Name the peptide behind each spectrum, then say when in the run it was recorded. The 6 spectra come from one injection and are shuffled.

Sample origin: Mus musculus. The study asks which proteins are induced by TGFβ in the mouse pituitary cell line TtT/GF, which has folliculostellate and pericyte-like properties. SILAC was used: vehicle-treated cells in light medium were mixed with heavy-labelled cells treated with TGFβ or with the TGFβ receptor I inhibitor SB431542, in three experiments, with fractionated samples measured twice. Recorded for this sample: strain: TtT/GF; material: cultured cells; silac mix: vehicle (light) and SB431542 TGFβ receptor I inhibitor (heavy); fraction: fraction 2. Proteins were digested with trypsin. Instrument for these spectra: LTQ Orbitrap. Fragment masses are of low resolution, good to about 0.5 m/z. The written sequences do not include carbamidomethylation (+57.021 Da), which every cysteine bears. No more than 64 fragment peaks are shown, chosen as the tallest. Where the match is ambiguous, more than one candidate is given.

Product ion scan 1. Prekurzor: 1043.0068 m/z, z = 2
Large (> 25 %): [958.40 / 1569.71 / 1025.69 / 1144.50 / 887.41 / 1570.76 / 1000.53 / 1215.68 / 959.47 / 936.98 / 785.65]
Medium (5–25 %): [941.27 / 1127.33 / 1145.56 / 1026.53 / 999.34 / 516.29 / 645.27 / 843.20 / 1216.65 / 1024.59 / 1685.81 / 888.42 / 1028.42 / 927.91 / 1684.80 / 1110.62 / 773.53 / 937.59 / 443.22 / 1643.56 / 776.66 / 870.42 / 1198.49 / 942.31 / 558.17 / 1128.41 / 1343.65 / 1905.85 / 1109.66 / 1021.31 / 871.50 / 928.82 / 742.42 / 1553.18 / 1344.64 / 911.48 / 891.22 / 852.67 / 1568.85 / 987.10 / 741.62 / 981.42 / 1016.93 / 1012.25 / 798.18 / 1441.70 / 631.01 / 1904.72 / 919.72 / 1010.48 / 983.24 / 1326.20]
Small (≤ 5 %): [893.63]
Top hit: LVGMDPEQASVANQSDYVR(+6.02) (confidence 99%)
Fragment annotation: 443.22 y3, 558.17 y4, 645.27 y5, 773.53 y6, 887.41 y7, 958.40 y8, 1144.50 y10, 1215.68 y11, 1343.65 y12, 1569.71 y14, 785.65 y14^2, 1684.80 y15, 936.98 y17^2, 516.29 b5, 742.42 b7, 870.42 b8, 1028.42 b10, 1198.49 b12, 1904.72 b18, 927.91 y17-H2O^2, 1010.48 b10-H2O, 888.42 y7 M+1, 959.47 y8 M+1, 1145.56 y10 M+1, 1216.65 y11 M+1, 1344.64 y12 M+1, 1570.76 y14 M+1, 1685.81 y15 M+1
RT: 56.9 min

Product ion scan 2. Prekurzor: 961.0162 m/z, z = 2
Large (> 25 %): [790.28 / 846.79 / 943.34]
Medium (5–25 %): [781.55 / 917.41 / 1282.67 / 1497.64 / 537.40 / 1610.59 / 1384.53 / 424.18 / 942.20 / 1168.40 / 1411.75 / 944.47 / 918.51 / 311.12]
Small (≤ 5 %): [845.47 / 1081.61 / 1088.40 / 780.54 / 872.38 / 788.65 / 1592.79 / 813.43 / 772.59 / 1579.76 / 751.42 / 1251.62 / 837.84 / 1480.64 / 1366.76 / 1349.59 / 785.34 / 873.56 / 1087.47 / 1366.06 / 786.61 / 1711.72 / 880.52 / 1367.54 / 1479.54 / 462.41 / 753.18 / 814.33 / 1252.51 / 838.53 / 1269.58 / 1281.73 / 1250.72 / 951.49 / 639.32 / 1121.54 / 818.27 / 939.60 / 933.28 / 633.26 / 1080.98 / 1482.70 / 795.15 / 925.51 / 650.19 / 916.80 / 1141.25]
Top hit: IDLPAENSNSETIIITGK(+6.02) (confidence 99%)
Fragment annotation: 311.12 y3, 424.18 y4, 537.40 y5, 751.42 y7, 880.52 y8, 1081.61 y10, 1168.40 y11, 1282.67 y12, 1411.75 y13, 1579.76 y15, 790.28 y15^2, 846.79 y16^2, 1384.53 b13, 1497.64 b14, 1610.59 b15, 1711.72 b16, 781.55 y15-H2O^2, 837.84 y16-H2O^2, 1366.76 b13-H2O, 1480.64 b14-NH3, 1592.79 b15-H2O
RT: 66.9 min

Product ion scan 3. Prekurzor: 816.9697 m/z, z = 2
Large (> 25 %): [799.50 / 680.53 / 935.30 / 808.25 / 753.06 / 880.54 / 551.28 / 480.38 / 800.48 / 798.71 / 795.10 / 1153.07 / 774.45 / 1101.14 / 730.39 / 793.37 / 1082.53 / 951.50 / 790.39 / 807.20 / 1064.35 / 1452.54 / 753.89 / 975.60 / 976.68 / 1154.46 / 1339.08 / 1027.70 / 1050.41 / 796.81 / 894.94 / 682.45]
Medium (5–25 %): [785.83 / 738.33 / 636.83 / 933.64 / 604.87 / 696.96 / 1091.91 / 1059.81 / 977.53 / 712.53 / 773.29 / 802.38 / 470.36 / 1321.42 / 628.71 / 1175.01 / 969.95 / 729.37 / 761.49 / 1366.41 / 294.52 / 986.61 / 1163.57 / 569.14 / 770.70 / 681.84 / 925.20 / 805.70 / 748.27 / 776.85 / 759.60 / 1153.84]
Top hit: AALLAELASLEADALR(+6.02) (confidence 99%)
Fragment annotation: 480.38 y4, 551.28 y5, 793.37 y7, 880.54 y8, 951.50 y9, 1064.35 y10, 569.14 b6, 682.45 b7, 1082.53 b11, 1452.54 b15, 680.53 y6 or y13-H2O^2, 808.25 p-H2O^2
RT: 118.1 min

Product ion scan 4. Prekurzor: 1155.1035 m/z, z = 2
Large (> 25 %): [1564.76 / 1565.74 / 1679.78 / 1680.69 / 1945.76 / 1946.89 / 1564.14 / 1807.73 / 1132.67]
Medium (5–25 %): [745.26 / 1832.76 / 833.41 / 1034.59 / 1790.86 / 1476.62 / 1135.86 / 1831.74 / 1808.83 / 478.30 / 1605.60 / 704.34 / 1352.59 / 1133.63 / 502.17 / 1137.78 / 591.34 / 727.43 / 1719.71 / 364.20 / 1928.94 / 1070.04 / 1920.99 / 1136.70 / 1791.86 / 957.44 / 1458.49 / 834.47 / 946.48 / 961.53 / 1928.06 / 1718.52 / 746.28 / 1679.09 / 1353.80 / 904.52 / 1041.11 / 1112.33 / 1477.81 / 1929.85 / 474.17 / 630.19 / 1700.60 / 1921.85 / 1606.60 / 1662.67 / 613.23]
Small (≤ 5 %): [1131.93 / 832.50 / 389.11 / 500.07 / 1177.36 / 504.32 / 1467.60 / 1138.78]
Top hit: GLAFIQDPDGYWIEILNPNK(+6.02) (confidence 99%)
Fragment annotation: 364.20 y3, 478.30 y4, 591.34 y5, 704.34 y6, 833.41 y7, 946.48 y8, 1132.67 y9, 1352.59 y11, 1467.60 y12, 1564.76 y13, 1679.78 y14, 1807.73 y15, 904.52 y15^2, 1920.99 y16, 1034.59 y17^2, 1070.04 y18^2, 389.11 b4, 502.17 b5, 630.19 b6, 745.26 b7, 957.44 b9, 1177.36 b11, 1476.62 b13, 1605.60 b14, 1718.52 b15, 1831.74 b16, 1945.76 b17, 1662.67 y14-NH3, 1790.86 y15-NH3, 613.23 b6-NH3, 727.43 b7-H2O, 1458.49 b13-H2O, 1700.60 b15-H2O, 1928.94 b17-NH3, 474.17 a5, 746.28 b7 M+1, 834.47 y7 M+1, 1133.63 y9 M+1, 1477.81 b13 M+1, 1565.74 y13 M+1, 1606.60 b14 M+1, 1680.69 y14 M+1, 1791.86 y15-NH3 M+1, 1808.83 y15 M+1, 1832.76 b16 M+1, 1921.85 y16 M+1, 1929.85 b17-NH3 M+1, 1946.89 b17 M+1
RT: 114.2 min

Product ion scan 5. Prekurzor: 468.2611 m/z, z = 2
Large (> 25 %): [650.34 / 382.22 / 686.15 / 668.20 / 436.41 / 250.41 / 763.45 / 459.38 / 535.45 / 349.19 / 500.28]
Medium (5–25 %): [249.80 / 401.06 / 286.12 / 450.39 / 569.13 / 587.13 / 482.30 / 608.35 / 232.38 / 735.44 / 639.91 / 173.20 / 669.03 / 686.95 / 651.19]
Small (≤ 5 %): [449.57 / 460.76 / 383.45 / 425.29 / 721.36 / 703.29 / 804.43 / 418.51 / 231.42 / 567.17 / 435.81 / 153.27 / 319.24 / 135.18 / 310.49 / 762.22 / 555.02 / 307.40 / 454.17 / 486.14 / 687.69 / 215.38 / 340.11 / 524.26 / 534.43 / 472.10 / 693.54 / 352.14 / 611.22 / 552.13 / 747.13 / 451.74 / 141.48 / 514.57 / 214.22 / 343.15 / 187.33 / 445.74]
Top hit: GDIDVSVPK(+6.02) (confidence 99%)
Fragment annotation: 153.27 y1, 250.41 y2, 349.19 y3, 436.41 y4, 535.45 y5, 650.34 y6, 763.45 y7, 382.22 y7^2, 173.20 b2, 286.12 b3, 401.06 b4, 500.28 b5, 587.13 b6, 686.15 b7, 135.18 y1-H2O, 482.30 b5-H2O, 569.13 b6-H2O, 459.38 p-H2O^2, 651.19 y6 M+1, 686.95 b7 M+1
RT: 42.4 min

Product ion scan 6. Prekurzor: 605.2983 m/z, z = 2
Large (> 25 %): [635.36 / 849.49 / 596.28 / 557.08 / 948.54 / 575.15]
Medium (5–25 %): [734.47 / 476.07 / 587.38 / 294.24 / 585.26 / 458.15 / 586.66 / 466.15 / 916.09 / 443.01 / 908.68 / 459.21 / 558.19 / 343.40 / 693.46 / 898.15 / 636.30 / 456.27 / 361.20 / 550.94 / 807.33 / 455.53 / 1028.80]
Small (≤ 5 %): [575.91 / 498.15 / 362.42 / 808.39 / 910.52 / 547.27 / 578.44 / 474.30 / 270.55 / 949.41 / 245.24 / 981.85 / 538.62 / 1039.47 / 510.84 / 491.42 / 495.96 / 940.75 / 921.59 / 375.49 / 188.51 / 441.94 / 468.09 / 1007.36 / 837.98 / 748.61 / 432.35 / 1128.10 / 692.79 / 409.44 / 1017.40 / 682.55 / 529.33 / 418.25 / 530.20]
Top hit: CTVDVPEDLR(+6.02) (confidence 99%)
Fragment annotation: 294.24 y2, 635.36 y5, 734.47 y6, 849.49 y7, 948.54 y8, 361.20 b3, 476.07 b4, 575.15 b5, 458.15 b4-H2O, 547.27 a5, 596.28 p-H2O^2, 636.30 y5 M+1, 949.41 y8 M+1
RT: 46.3 min